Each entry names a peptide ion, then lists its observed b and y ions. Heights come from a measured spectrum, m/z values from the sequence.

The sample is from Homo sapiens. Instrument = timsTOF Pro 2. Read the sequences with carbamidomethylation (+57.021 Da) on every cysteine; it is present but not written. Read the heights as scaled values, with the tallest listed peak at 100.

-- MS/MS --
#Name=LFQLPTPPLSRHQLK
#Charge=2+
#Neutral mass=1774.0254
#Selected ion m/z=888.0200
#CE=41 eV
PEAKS
(388.255 36) [y3]
(389.218 100) [b3]
(700.403 49) [b6]
(894.508 41) [b8]
(1075.637 38) [y9]
(1273.738 26) [y11]

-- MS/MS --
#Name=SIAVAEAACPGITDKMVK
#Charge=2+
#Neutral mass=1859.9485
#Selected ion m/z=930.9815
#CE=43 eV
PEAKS
(272.160 50) [b3]
(371.229 46) [b4]
(377.222 75) [y3]
(505.317 22) [y4]
(571.309 35) [b6]
(642.346 100) [b7]
(713.383 70) [b8]
(721.391 24) [y6]
(873.413 35) [b9]
(891.497 17) [y8]
(988.550 39) [y9]
(1148.580 43) [y10]
(1219.617 38) [y11]
(1241.620 21) [b13]
(1290.654 42) [y12]
(1419.697 38) [y13]
(1490.734 15) [y14]

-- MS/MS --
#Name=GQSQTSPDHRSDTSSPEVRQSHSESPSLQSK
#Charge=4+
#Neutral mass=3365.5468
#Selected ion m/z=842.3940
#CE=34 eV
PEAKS
(234.145 75) [y2]
(401.178 38) [b4]
(699.306 100) [b13++]
(746.404 27) [y7]
(801.337 52) [b8]
(899.385 92) [b17++]
(1036.006 98) [y19++]
(1283.616 8) [y23++]

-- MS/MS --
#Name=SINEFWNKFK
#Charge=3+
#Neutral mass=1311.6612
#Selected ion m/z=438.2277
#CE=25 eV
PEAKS
(294.181 76) [y2]
(361.703 84) [y5++]
(422.276 29) [y3]
(536.319 62) [y4]
(556.780 95) [y8++]
(591.277 44) [b5]
(613.322 66) [y9++]
(722.398 100) [y5]
(869.467 54) [y6]

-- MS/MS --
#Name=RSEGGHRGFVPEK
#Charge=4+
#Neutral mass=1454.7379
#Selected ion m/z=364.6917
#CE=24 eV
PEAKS
(276.155 30) [y2]
(373.183 72) [b3]
(373.208 84) [y3]
(390.697 71) [b7++]
(419.207 100) [b8++]
(430.204 51) [b4]
(487.226 65) [b5]
(492.742 76) [b9++]
(542.276 92) [b10++]
(542.288 71) [y10++]
(624.285 77) [b6]

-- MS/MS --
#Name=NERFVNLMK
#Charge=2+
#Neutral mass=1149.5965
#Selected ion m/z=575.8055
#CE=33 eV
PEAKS
(278.153 96) [y2]
(391.237 43) [y3]
(505.280 73) [y4]
(646.331 49) [b5]
(751.417 73) [y6]
(760.374 100) [b6]
(873.458 94) [b7]
(907.518 37) [y7]
(1004.498 55) [b8]
(1036.561 46) [y8]

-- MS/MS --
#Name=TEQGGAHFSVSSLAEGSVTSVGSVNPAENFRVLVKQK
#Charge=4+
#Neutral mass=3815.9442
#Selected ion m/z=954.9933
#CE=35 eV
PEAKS
(651.310 72) [b13++]
(681.295 38) [b7]
(686.828 63) [b14++]
(714.920 68) [y12++]
(751.350 29) [b15++]
(771.941 95) [y13++]
(779.860 54) [b16++]
(821.475 29) [y14++]
(823.376 73) [b17++]
(864.991 65) [y15++]
(872.910 69) [b18++]
(893.502 100) [y16++]
(923.434 54) [b19++]
(943.036 35) [y17++]
(966.950 44) [b20++]
(986.552 46) [y18++]
(1016.485 60) [b21++]
(1037.076 60) [y19++]
(1044.995 69) [b22++]
(1086.610 62) [y20++]
(1088.511 73) [b23++]
(1130.126 28) [y21++]
(1138.046 51) [b24++]
(1158.637 41) [y22++]
(1188.528 23) [b12]
(1195.067 50) [b25++]
(1223.158 40) [y23++]
(1301.612 27) [b13]

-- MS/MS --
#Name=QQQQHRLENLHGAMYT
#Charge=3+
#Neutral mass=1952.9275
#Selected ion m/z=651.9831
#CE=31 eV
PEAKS
(283.129 95) [y2]
(385.183 69) [b3]
(542.228 50) [y5]
(581.789 97) [b9++]
(652.824 88) [y11++]
(706.861 81) [b11++]
(721.354 71) [y12++]
(735.371 84) [b12++]
(770.890 100) [b13++]
(792.371 17) [y7]
(836.410 88) [b14++]
(849.412 72) [y14++]
(913.442 59) [y15++]
(917.942 50) [b15++]
(1148.541 22) [y10]
(1162.571 85) [b9]

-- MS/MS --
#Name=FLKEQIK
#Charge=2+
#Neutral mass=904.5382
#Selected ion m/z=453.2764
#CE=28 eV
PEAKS
(260.197 16) [y2]
(388.255 22) [y3]
(389.255 27) [b3]
(517.298 28) [y4]
(518.297 17) [b4]
(645.393 100) [y5]
(646.356 14) [b5]
(758.477 47) [y6]
(759.440 15) [b6]

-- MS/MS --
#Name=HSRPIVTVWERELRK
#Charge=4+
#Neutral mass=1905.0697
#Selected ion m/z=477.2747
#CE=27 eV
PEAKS
(345.706 59) [b6++]
(396.230 47) [b7++]
(416.298 38) [y3]
(445.764 49) [b8++]
(508.785 61) [y7++]
(558.320 56) [y8++]
(591.336 55) [b5]
(608.844 50) [y9++]
(658.378 67) [y10++]
(690.405 18) [b6]
(763.446 27) [y12++]
(802.439 100) [b13++]
(841.497 61) [y13++]

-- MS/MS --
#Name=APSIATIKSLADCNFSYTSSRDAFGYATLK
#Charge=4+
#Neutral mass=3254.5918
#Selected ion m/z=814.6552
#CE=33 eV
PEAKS
(541.298 100) [b6]
(654.382 18) [b7]
(658.336 55) [y12++]
(870.472 40) [y8]
(1058.007 32) [b20++]
(1301.616 21) [y23++]
(1302.624 29) [b24++]
(1358.158 55) [y24++]

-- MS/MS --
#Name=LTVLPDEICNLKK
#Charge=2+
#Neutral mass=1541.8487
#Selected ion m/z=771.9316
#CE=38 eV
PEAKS
(215.139 71) [b2]
(275.208 63) [y2]
(314.207 100) [b3]
(388.292 50) [y3]
(427.292 80) [b4]
(524.344 80) [b5]
(639.371 83) [b6]
(662.365 94) [y5]
(768.414 51) [b7]
(775.449 37) [y6]
(904.492 54) [y7]
(1019.519 54) [y8]
(1116.572 78) [y9]
(1155.571 59) [b10]
(1229.656 20) [y10]
(1328.724 36) [y11]